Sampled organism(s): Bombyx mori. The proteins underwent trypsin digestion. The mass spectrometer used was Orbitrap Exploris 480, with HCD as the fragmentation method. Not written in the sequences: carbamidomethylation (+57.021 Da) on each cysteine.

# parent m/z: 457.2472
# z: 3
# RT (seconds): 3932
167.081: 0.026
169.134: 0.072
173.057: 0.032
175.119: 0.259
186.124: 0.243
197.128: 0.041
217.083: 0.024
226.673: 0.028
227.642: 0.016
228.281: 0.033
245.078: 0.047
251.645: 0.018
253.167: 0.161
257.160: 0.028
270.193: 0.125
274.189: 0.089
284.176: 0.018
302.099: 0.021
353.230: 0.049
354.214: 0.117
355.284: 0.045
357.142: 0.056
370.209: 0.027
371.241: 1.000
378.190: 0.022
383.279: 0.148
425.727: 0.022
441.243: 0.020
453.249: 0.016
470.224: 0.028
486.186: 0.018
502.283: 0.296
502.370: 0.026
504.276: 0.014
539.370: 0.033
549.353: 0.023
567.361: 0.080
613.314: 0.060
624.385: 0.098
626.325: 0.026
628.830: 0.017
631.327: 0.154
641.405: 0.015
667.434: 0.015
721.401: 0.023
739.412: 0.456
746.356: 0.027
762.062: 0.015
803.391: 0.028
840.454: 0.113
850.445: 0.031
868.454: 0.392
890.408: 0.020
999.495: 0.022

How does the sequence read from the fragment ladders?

Converting the precursor at m/z 457.2472 (3+) to neutral mass gives 1368.720 Da.

y series, read from the C-terminus, beginning at water plus a proton (19.018):
y1 175.119: +156.101 = R
y2 274.189: +99.070 = V
y3 371.241: +97.052 = P
y4 502.283: +131.042 = M
y5 631.327: +129.044 = E
y6 746.356: +115.029 = D
y8 890.408: +144.052 = a gap that may be G + S (this step gives no order)
Going from the last y ion to the whole peptide (MH+): 479.32 = a gap, left open

b series read N-terminus first; origin at a proton (1.007):
b2 270.193: +269.186 = a gap that may be L/I + R (this step gives no order)
b3 383.279: +113.086 = L/I
b5 567.361: +184.082 = a gap that may be P + S (this step gives no order)
b6 624.385: +57.024 = G
b7 739.412: +115.027 = D
b8 868.454: +129.042 = E
b9 999.495: +131.041 = M
Gap from the last b ion to MH+ - H2O: 352.22 = a gap, left open

b 383.279 plus y 890.408 differs from the neutral mass plus two protons by 97.05 = P
b 567.361 plus y 890.408 differs from the neutral mass plus two protons by 87.03 = S

Together the steps give [269.186 Da]LPSGDEMPVR, with each open stretch written as its mass. Mass does not tell L from I, so L stands for either.

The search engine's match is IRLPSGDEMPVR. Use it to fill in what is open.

269.186 Da is IR, whose residues add up to 269.185.
Its calculated mass is 1368.718 Da, and the precursor gives 1368.720.

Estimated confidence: 99%
Peak identities:
internal PV-CO: 169.134
internal GD: 173.057
y1: 175.119
y3++: 186.124
internal PV: 197.128
internal DE-CO: 217.083
internal DE: 245.078
y4++: 251.645
b2-NH3: 253.167
y2-NH3: 257.160
b2: 270.193
y2: 274.189
internal GDE: 302.099
y3-H2O: 353.230
y3-NH3: 354.214
a3: 355.284
internal PSGD: 357.142
b7++: 370.209
y3: 371.241
b3: 383.279
b8-H2O++: 425.727
internal PSGDE: 486.186
y4: 502.283
a5: 539.370
b5-H2O: 549.353
b5: 567.361
y5-H2O: 613.314
b6: 624.385
y11++: 628.830
y5: 631.327
b7-H2O: 721.401
b7: 739.412
y6: 746.356
a8: 840.454
b8-H2O: 850.445
b8: 868.454
y8: 890.408
b9: 999.495